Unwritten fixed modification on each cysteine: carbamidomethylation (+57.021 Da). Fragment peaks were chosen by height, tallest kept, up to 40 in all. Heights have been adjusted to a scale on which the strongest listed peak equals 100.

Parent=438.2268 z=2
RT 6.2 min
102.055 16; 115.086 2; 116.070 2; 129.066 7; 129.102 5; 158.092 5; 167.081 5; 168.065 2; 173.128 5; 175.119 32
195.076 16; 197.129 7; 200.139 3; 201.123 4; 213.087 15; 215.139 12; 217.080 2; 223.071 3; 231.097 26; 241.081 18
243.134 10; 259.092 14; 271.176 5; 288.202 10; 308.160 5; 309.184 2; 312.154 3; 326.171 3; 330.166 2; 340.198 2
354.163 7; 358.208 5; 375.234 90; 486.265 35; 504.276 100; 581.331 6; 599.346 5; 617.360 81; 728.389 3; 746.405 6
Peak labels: 175.119 [y1 +R]; 288.202 [y2 +L]; 375.234 [y3 +S]; 504.276 [y4 +E]; 617.360 [y5 +L]; 309.184 [y5^2+]; 746.405 [y6 +E]; 259.092 [b2 +EE]; 158.092 [y1-NH3]; 271.176 [y2-NH3]; 358.208 [y3-NH3]; 486.265 [y4-H2O]; 599.346 [y5-H2O]; 728.389 [y6-H2O]; 241.081 [b2-H2O]; 354.163 [b3-H2O]; 102.055 [a1]; 231.097 [a2]; 173.128 [internal-SL-CO]; 201.123 [internal-SL]; 215.139 [internal-EL-CO]; 217.080 [internal-ES]; 243.134 [internal-EL]; 312.154 [internal-LES-H2O]; 330.166 [internal-LES]
Peptide call: EELESLR
Estimated probability: 90%
Runners-up: EELESIR (5%)
Modifications: none
Calculated mass: 874.4396 Da
Error: -0.6 ppm
Bond coverage: 6 of 6
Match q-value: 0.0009
Measured neutral mass: 874.439 Da

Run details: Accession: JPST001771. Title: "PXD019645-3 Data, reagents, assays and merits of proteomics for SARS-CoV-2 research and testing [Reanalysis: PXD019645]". For digestion, trypsin was used. These spectra were measured on Orbitrap Fusion Lumos.